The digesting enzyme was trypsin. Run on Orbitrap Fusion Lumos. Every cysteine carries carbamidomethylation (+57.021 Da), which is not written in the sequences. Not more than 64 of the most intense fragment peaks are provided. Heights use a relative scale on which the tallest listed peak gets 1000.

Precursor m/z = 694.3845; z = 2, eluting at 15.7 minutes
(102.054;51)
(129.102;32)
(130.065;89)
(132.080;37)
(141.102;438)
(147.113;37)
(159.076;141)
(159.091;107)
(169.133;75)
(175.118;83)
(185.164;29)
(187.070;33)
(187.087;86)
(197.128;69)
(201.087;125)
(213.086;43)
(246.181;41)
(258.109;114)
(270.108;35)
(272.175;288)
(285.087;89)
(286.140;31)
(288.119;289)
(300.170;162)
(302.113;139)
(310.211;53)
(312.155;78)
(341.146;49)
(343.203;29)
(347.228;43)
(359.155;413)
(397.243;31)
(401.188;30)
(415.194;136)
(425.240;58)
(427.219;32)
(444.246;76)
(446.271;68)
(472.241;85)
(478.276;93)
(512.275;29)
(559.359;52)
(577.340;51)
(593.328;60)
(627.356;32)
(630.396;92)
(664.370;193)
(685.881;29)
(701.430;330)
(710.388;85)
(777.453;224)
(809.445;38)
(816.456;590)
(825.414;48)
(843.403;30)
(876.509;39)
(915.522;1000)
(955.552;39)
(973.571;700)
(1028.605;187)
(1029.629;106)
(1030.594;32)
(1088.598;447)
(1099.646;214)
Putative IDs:
1) IWDPVLSVMTVK (prob. 0.99)
Calculated monoisotopic mass: 1386.7581 Da
Intensity explained: 32%
Bonds covered: 8 of 11
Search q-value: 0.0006
Neutral mass: 1386.754 Da
Residues whose order the peaks leave open: I1-W2, P4-V5, V8-M9
Fragment ions: y1-H2O = 129.102; y1 = 147.113; Imm-W = 159.091; y2 = 246.181; a2 = 272.175; b2 = 300.170; internal PVL = 310.211; internal DPV = 312.155; y3 = 347.228; internal PVLS = 397.243; b3 = 415.194; internal DPVL = 425.240; y5 = 577.340; internal PVLSVM = 627.356; y6 = 664.370; parent-NH3++ = 685.881; y7 = 777.453; y9-H2O = 955.552; y9 = 973.571; y10 = 1088.598
Apparently also in the isolation window: TGEAIVDAALSALR [z=2] - b2 = 159.076; y1 = 175.118; b3 = 288.119; b4 = 359.155; y4 = 446.271; b5 = 472.241; y5 = 559.359; y6 = 630.396; y7 = 701.430; y8 = 816.456; y9 = 915.522; y10 = 1028.605; y11 = 1099.646